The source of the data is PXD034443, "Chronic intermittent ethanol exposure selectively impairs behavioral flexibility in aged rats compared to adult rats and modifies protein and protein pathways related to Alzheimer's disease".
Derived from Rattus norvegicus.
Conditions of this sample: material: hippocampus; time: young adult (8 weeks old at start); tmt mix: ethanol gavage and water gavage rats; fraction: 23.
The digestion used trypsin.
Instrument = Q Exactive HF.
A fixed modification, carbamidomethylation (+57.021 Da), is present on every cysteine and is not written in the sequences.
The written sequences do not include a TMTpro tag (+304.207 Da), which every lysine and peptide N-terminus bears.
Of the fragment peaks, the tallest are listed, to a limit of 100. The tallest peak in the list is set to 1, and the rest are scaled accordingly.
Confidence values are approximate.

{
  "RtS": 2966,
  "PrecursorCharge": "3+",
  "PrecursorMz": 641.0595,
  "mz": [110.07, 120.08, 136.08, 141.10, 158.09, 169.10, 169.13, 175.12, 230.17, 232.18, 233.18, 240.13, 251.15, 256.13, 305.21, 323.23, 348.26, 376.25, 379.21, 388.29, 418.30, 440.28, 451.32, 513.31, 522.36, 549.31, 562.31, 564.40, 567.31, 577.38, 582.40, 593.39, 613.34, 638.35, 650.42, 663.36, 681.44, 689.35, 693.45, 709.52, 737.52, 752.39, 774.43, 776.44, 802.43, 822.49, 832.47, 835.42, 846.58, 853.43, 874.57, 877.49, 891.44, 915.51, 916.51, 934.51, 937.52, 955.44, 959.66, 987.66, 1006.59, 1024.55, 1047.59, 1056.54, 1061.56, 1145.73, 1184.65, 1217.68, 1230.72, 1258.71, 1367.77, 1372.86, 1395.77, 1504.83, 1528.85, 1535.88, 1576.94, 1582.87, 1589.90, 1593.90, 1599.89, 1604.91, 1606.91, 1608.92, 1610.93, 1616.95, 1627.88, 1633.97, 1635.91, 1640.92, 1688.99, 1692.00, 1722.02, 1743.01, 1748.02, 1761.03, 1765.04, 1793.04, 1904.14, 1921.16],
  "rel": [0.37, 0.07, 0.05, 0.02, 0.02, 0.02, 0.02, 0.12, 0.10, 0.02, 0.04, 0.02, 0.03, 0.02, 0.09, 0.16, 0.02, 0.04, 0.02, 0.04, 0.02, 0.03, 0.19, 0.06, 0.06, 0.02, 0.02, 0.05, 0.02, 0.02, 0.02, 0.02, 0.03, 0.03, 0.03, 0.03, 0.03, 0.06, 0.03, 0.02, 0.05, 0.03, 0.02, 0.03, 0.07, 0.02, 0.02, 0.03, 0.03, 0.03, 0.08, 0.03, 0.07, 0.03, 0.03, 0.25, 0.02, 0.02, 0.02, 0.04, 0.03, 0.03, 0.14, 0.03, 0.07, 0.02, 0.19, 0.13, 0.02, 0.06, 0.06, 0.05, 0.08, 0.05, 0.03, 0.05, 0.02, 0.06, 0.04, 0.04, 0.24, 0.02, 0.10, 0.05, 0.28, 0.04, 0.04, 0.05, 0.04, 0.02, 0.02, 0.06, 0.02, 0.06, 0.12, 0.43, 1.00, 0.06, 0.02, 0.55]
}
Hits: {"KHLGTLNFGGIR": "99%"}
Chemical formula: C75[13C]14H147N21[15N]4O21
Precursor error: +0.6 ppm
Backbone bonds with an ion: 10 of 11
Protein match: V-type proton ATPase 116 kDa subunit a 1 (Atp6v0a1, P25286)
Position in protein: 667-678
Species: Rattus norvegicus
Precursor neutral mass: 1920.157 Da
Order taken from the database: F8-G9
Fragment matches:
y1+ +R 175.12
y5+ 549.31
y6+ +N 663.36
y7+ +L 776.44
y8+ +T 877.49
y9+ +G 934.51
y10+ +L 1047.59
y11+ +H 1184.65
b1+ +K 737.52
b2+ +H 874.57
b3+ +L 987.66
b5+ +GT 1145.73
b7+ +LN 1372.86
b9+ +FG 1576.94
b10+ +G 1633.97
y1-NH3+ 158.09
b10-NH3+ 1616.95
a1+ 709.52
a2+ 846.58
a3+ 959.66
precursor+ 1921.16
immonium H 110.07
immonium F 120.08
intact tag 305.21